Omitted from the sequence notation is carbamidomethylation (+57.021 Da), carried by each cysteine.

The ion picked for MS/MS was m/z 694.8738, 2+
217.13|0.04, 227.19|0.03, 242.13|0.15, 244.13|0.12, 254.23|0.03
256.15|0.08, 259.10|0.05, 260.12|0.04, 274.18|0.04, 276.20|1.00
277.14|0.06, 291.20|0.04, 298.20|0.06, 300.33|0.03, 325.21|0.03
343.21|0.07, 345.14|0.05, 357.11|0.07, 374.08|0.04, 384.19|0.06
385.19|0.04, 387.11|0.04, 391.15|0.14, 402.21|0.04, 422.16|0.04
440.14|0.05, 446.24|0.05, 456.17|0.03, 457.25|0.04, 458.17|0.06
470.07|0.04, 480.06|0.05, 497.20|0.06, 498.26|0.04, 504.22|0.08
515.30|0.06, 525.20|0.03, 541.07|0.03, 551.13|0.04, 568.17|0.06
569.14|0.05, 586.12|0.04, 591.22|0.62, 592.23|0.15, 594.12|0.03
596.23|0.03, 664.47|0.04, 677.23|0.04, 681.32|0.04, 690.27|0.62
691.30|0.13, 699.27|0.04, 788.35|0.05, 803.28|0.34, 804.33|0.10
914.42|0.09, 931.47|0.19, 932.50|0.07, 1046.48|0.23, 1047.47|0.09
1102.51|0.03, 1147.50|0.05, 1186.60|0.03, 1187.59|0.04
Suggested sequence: ALGTDQLVSIDTR, probability 99%
Share of listed intensity explained: 73%
From protein: Protein phosphatase PrpC (prpC, O34779)
Species: Bacillus subtilis
Annotation:
y2+ 276.20
y3+ 391.15
y4+ 504.22
y5+ 591.22
y6+ 690.27
y7+ 803.28
y7++ 402.21
y8+ 931.47
y9+ 1046.48
y10+ 1147.50
b3+ 242.13
b4+ 343.21
b5+ 458.17
b7+ 699.27
y2-NH3+ 259.10
y3-NH3+ 374.08
y8-NH3+ 914.42
y11-NH3+ 1187.59
b4-H2O+ 325.21
b5-H2O+ 440.14
b6-H2O+ 568.17
b7-H2O+ 681.32
y5+ M+1 592.23
y6+ M+1 691.30
y7+ M+1 804.33
y8+ M+1 932.50
y9+ M+1 1047.47

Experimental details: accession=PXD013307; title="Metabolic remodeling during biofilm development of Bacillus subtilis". The sample comes from Bacillus subtilis subsp. subtilis NCIB 3610 = ATCC 6051 = DSM 10. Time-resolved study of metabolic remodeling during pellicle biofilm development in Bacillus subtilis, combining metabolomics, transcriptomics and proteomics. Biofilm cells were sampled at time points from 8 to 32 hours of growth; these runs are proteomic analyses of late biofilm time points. Sample conditions: strain: NCIB 3610; material: pellicle biofilm cells; time: 28 h. Cleaved with trypsin. Fragmented by HCD. The fragment scans are low resolution (about ±0.5 m/z).